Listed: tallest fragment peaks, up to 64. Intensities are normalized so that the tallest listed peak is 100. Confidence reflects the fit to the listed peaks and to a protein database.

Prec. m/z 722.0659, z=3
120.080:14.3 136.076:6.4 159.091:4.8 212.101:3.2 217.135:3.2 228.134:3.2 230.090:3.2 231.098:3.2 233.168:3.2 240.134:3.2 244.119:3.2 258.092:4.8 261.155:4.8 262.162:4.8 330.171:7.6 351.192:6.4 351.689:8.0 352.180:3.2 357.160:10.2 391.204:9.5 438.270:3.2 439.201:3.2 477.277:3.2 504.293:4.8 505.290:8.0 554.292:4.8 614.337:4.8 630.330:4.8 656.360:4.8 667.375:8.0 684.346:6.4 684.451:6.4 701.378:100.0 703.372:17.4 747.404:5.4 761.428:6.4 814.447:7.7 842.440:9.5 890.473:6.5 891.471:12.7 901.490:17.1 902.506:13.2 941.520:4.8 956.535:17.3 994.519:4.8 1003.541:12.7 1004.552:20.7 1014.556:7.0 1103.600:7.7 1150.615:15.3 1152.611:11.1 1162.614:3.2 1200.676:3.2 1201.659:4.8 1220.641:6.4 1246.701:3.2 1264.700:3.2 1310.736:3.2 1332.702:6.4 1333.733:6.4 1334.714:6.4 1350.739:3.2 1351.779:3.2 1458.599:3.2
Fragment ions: [(701.38, "y6"), (351.19, "y6^2"), (814.45, "y7"), (901.49, "y8"), (391.20, "b4"), (761.43, "b7"), (890.47, "b8"), (1003.54, "b9"), (1150.62, "b10"), (1350.74, "b12"), (684.35, "y6-NH3"), (1332.70, "b12-H2O"), (258.09, "internal PC[Carbamidomethyl]"), (357.16, "internal PC[Carbamidomethyl]V"), (120.08, "imm F"), (136.08, "imm Y")]
Shortlist:
#1 GLYGIKEEIFLSIPC[Carbamidomethyl]VLGR - fairly high
Modifications: carbamidomethylation on C15; Formula: C100H162N24O27S; Precursor mass error: -0.2 ppm; Matched intensity: 44%; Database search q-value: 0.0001; Source protein: L-lactate dehydrogenase C chain (LDHC, Q9TSX5); Position in protein: 279-297; Taxon: Sus scrofa; Stretches of unproven order: G1-G4, I5-E7, P14-R19

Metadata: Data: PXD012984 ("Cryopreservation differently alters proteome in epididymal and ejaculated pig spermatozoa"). The sample is from Sus scrofa domesticus. Sperm pellets extracted in urea/thiourea/CHAPS buffer, cleaned by 1D SDS-PAGE, in-gel trypsin digestion; nanoLC C18 180 min gradient on TripleTOF 5600, data-dependent acquisition for the spectral library and SWATH for quantification. Recorded for this sample: material: spermatozoa. The protease here was trypsin. Acquisition was done on TripleTOF 5600.